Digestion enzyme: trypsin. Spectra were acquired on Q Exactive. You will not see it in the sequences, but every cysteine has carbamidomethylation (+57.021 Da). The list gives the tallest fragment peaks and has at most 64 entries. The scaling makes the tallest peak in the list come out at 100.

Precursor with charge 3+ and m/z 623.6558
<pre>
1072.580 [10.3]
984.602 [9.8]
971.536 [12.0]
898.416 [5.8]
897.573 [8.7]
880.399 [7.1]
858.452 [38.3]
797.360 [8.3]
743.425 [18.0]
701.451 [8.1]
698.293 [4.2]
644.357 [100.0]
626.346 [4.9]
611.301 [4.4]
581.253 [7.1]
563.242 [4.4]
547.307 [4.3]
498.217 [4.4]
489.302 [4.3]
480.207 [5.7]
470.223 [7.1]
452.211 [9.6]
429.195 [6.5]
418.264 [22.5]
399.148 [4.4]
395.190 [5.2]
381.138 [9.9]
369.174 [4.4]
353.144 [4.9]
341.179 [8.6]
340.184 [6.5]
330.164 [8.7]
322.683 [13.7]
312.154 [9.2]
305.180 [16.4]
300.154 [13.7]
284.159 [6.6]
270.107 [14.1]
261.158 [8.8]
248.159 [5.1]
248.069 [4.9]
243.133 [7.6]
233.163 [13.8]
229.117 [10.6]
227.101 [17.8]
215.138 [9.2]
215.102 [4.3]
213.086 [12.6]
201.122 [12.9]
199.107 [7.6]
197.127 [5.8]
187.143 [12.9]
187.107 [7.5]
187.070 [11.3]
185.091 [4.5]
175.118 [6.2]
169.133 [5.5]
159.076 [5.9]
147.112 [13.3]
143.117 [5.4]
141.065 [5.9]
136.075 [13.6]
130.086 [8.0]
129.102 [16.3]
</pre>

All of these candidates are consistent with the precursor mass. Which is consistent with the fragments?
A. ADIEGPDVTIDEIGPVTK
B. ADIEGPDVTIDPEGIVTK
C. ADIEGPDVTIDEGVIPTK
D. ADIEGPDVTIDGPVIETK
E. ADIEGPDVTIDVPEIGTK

E
b and y ions with a match: 12 for A, 12 for B, 12 for C, 12 for D and 17 for E.

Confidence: near certain, 99%
Peak identities: 147.112 (y1+), 248.159 (y2+), 305.180 (y3+), 418.264 (y4+), 547.307 (y5+), 644.357 (y6+), 322.683 (y6++), 743.425 (y7+), 858.452 (y8+), 971.536 (y9+), 1072.580 (y10+), 187.070 (b2+), 300.154 (b3+), 429.195 (b4+), 698.293 (b7+), 797.360 (b8+), 898.416 (b9+), 129.102 (y1-H2O+), 130.086 (y1-NH3+), 201.122 (y4-NH3++), 626.346 (y6-H2O+), 880.399 (b9-H2O+), 159.076 (a2+), 169.133 (int VP-CO), 185.091 (int PD-CO), 187.107 (int DV-CO), 187.143 (int TI-CO), 197.127 (int VP), 199.107 (int PE-CO), 213.086 (int PD), 215.102 (int DV), 215.138 (int TI), 227.101 (int PE), 229.117 (int DI), 243.133 (int IE), 270.107 (int GPD), 312.154 (int PDV), 330.164 (int TID), 340.184 (int PEI), 369.174 (int GPDV), 399.148 (int EGPD)